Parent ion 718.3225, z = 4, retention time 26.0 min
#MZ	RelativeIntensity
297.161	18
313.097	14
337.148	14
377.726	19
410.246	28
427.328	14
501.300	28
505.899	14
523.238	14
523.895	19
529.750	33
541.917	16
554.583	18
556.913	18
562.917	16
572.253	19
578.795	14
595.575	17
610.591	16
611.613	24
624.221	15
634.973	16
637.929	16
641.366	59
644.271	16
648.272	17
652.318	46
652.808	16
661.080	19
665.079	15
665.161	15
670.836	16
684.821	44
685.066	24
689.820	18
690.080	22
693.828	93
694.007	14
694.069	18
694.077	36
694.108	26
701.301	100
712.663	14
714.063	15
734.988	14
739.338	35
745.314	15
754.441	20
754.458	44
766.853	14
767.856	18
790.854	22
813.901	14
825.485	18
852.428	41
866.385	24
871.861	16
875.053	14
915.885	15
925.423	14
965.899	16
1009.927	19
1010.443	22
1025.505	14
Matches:
1) HIKEEPLS[+79.9663]EEEPC[+57.0215]TSTAIAS[+79.9663]PEKK: 85%
Chemical formula: C115H190N30O49P2S
Precursor error: +4.0 ppm
Cleavages seen: 7 of 23
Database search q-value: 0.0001
Taxon: Homo sapiens
Stretches of unproven order: H1-E5, P6-E9, P12-A17, P21-K24
Peaks accounted for: 377.73 -> y7-H3PO4++; 501.30 -> y4; 572.25 -> b9++; 641.37 -> y6-H3PO4; 652.32 -> b11-H3PO4++; 693.83 -> parent-H3PO4++++; 694.08 -> parent-H3PO4++++ M+1; 701.30 -> b11++; 714.06 -> parent-NH3++++; 734.99 -> b19+++; 739.34 -> y6; 745.31 -> y19+++; 754.44 -> y7-H3PO4; 790.85 -> y14-H2O++; 825.49 -> y8-H3PO4; 852.43 -> y7; 871.86 -> b14-NH3++; 925.42 -> b16-H3PO4++; 965.90 -> b16-NH3++; 1009.93 -> b17++

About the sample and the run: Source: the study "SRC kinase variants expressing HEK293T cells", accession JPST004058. Source species: Homo sapiens. Sample details: strain: HEK293T; material: cell lysate; extract: TiO2 phosphopeptide enrichment. The protease used was trypsin.